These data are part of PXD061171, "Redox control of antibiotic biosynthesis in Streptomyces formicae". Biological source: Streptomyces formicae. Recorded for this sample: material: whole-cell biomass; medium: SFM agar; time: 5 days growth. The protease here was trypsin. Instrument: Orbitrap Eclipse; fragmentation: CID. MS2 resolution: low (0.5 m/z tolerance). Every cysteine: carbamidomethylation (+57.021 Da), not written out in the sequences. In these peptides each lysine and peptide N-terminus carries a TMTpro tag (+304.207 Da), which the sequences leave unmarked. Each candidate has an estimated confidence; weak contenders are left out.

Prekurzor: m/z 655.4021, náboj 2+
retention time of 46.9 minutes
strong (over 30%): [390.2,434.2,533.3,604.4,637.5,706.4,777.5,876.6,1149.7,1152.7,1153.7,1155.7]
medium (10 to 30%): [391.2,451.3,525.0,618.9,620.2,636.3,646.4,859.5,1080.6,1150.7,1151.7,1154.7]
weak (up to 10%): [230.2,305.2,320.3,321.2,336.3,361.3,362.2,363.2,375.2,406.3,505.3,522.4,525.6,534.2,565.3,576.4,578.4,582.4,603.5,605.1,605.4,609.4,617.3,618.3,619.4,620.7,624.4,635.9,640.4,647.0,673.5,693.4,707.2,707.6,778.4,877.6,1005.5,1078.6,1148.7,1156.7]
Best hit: EVAPSAK, very high, 99%
Modified residues: only the fixed ones; Theoretical neutral mass: 1308.7898 Da
Ions assigned: 706.4 = y4; 604.4 = b3; 777.5 = y5; 434.2 = b1; 876.6 = y6; 533.3 = b2; 646.4 = parent-H2O²⁺; 451.3 = y1; 859.5 = b6; 522.4 = y2; 877.6 = y6 iso1; 673.5 = a4; 534.2 = b2 iso1; 609.4 = y3; 778.4 = y5 iso1; 576.4 = a3; 406.3 = a1